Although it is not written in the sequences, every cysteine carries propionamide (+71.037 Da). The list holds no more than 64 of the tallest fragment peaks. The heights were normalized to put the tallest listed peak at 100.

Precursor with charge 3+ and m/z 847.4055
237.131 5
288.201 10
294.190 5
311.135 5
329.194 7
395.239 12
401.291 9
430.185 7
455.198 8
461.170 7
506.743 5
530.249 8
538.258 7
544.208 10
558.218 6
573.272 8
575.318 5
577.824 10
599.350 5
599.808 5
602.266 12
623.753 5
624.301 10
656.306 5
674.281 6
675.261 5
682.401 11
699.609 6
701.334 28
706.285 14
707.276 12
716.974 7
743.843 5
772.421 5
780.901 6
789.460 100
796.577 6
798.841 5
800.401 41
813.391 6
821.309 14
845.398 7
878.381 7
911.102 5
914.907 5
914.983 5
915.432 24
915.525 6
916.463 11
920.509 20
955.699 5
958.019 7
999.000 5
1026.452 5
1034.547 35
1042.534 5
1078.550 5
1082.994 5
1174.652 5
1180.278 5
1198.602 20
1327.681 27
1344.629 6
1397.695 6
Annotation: 288.201 -> y(2), 401.291 -> y(3), 789.460 -> y(6), 395.239 -> y(6)^2, 920.509 -> y(7), 1034.547 -> y(8), 1397.695 -> y(11), 813.391 -> y(13)^2, 455.198 -> b(3), 602.266 -> b(4), 701.334 -> b(5), 800.401 -> b(6), 915.432 -> b(7)
Proposed sequence: YQYFVVDPMAEYNMPQYILR
Est. probability: 99%
Other candidates: n/a
Elemental formula: C119H170N26O32S2
Monoisotopic mass: 2539.1916 Da
Precursor error: +1.2 ppm
Matched intensity: 45%
Bond coverage: 11 of 19
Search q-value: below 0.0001

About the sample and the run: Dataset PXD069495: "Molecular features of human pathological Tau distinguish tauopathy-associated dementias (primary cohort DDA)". organism=Homo sapiens. Recorded for this sample: material: cerebral cortex; clinical group: Alzheimer disease; extract: sarkosyl-insoluble fraction. Enzymatic digestion was performed using trypsin. Instrument | timsTOF Pro.